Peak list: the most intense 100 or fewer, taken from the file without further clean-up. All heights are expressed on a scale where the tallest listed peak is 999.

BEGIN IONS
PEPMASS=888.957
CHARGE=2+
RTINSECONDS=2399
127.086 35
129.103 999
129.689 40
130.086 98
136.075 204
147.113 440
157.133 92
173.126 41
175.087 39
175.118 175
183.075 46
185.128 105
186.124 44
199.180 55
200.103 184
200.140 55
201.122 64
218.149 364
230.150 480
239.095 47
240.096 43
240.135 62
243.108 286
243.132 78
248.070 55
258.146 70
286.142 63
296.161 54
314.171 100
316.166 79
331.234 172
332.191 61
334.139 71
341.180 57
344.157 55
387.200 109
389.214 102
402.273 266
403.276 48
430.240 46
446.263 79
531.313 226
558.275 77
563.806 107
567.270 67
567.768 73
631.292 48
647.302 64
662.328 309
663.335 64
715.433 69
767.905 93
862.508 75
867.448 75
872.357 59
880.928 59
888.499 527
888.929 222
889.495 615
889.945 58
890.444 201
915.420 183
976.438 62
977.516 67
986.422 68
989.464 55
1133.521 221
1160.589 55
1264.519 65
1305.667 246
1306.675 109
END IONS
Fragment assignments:
147.113,y1 +K
218.149,y2 +A
331.234,y3 +L
402.273,y4 +A
531.313,y5 +E
715.433,y7 +AI
862.508,y8 +F
1305.667,y12
767.905,y14(2+) +TK
243.108,b2 +[+43.0058]-AQ
344.157,b3 +T
915.420,b8
1133.521,b10 +FA
567.270,b10(2+)
129.103,y1-H2O
130.086,y1-NH3
200.140,y2-H2O
201.122,y2-NH3
316.166,a3
296.161,internal AIE-H2O
314.171,internal AIE
334.139,internal ADF
403.276,y4 isotope
567.768,b10(2+) isotope
1306.675,y12 isotope
Candidate sequences:
#1 [+43.0058]-AQTKEQADFAIEALAK, 50%
#2 [+43.0058]-AQTKEQADFALEALAK, 50%
Neutral mass: 1775.899 Da

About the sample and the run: The sample material stems from Homo sapiens. The sample: material: lung tissue; clinical group: lung squamous cell carcinoma tumor; method: label-free LC-MS/MS, Q Exactive, basic reversed-phase fractionation; fraction: bRPLC fraction 12. Digest: trypsin. Frag. method: HCD.